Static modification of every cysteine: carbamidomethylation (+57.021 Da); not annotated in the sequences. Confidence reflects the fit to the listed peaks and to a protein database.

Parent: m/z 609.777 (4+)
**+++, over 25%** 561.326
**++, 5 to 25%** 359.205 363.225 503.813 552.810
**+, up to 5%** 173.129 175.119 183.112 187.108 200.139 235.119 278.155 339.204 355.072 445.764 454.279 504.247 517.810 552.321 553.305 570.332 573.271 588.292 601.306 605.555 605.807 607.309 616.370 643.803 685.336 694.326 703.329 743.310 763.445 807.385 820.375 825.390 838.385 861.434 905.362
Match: APHWTSASLTEAAAHPHS(+79.97)PEMK
Confidence in the match: 0.85
Species: Mus musculus
Measured neutral mass: 2435.079 Da
Order not fixed by the main ion series: A1-S8, T10-H15, P16-S18, P19-E20, M21-K22
Labelled peaks:
  807.385 y7-H3PO4
  694.326 y13-H3PO4++
  278.155 y2
  504.247 y4
  820.375 b8-H2O
  643.803 y12-H3PO4++
  838.385 b8
  905.362 y7
  573.271 y5-H3PO4
  743.310 y13++

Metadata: Sample from Mus musculus. Sample conditions: strain: C57; material: sensorimotor cortex homogenate; treatment: monomeric alpha-synuclein (control); time: 3 months post-injection; extract: phosphopeptide enrichment (PolyMAC). The enzyme used for digestion was trypsin. The fragmentation method was HCD, and the measurements were made on Orbitrap Fusion Lumos.